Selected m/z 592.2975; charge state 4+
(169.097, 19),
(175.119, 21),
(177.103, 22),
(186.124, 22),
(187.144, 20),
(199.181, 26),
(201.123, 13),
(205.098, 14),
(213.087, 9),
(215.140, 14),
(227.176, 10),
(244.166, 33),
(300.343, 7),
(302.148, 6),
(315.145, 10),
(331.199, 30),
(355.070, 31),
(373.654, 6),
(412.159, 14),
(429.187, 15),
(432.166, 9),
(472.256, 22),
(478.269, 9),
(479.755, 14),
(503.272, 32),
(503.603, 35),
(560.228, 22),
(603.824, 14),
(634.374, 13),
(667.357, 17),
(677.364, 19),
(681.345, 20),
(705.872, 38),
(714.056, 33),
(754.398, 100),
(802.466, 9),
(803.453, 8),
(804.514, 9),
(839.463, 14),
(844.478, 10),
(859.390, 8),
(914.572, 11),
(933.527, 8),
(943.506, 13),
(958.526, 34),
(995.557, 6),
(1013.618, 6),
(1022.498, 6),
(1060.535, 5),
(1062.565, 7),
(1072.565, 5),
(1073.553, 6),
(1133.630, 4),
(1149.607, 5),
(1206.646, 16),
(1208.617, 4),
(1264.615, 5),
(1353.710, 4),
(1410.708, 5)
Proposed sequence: QWNMWIPGFGSEEIRPYKK (confident, 99%)
Formula: C111H160N28O28S
From protein: Transcription initiation factor TFIID subunit 12 (Taf12, Q8VE65)
Protein positions: 123-141
Taxon: Mus musculus
Observed mass: 2365.161 Da
Order not fixed by the main ion series: Q1-W2, W5-I6, G10-E13, I14-K19
Assigned peaks:
internal PGF 302.148
b2 315.145
b3-17 412.159
b3 429.187
internal WNM 432.166
y13^3 503.272
y13^3+i 503.603
b4 560.228
y10^2 603.824
y11^2 677.364
y12^2 705.872
y13^2 754.398
y6 804.514
b6 859.390
y10 1206.646
y11 1353.710

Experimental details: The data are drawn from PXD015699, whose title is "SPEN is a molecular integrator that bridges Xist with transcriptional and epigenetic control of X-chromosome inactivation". The biological source of the sample is Mus musculus. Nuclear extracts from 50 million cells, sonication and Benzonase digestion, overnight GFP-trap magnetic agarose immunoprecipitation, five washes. Experimental condition: material: nuclear extract; extract: GFP-trap immunoprecipitate. Protein digestion was performed with trypsin. Which instrument and fragmentation? Q Exactive HF-X and HCD.